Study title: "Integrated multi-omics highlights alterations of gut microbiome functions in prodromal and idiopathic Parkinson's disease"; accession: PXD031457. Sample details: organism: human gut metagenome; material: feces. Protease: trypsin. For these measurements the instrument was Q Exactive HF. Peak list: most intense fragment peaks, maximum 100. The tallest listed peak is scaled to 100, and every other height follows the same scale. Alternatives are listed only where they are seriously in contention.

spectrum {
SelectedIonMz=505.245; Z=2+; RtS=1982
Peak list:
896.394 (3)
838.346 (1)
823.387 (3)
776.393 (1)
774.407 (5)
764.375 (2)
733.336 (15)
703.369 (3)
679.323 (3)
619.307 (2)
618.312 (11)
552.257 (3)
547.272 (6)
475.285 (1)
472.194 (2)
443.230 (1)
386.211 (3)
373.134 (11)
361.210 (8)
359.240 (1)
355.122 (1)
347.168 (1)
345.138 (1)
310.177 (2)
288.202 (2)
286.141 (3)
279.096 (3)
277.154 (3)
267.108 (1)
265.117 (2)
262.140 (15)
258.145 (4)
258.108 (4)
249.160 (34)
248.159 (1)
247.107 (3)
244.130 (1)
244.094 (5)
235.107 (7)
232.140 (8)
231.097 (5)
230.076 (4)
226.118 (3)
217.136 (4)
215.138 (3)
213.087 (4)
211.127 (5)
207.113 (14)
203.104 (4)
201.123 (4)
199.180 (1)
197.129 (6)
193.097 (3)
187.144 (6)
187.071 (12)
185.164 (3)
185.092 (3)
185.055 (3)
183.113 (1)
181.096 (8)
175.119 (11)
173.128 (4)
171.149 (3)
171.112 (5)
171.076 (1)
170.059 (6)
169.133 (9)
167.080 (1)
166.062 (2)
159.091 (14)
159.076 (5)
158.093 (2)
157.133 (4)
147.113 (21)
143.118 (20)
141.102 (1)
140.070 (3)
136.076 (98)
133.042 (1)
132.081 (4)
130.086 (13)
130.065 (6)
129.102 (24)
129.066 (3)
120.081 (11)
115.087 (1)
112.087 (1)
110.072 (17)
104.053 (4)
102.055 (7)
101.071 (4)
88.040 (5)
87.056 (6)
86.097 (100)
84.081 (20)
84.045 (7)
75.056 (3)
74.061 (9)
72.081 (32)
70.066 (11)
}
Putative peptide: LYDAGEVDK
Confidence: confident, 99%
PTMs: none
Molecular formula: C44H68N10O17
Calculated mass: 1008.4764 Da
Share of listed intensity explained: 60%
Cleavages seen: 7 of 8
Precursor neutral mass: 1008.475 Da
Order not fixed by the main ion series: G5-E6
Peak annotations: 72.081 is V immonium | 84.045 is E-H2O immonium | 84.081 is K-NH3 immonium | 86.097 is L/I immonium | 88.040 is D immonium | 101.071 is int AG-CO | 102.055 is E immonium | 129.066 is int AG | 129.102 is y1-H2O+ | 130.086 is y1-NH3+ | 136.076 is Y immonium | 147.113 is y1+ | 159.076 is int DA-CO | 187.071 is int DA | 244.094 is int DAG | 244.130 is y2-H2O+ | 249.160 is a2+ | 258.108 is int AGE | 262.140 is y2+ | 277.154 is b2+ | 279.096 is int YD | 286.141 is int GEV | 361.210 is y3+ | 373.134 is int DAGE | 547.272 is y5+ | 618.312 is y6+ | 733.336 is y7+ | 896.394 is y8+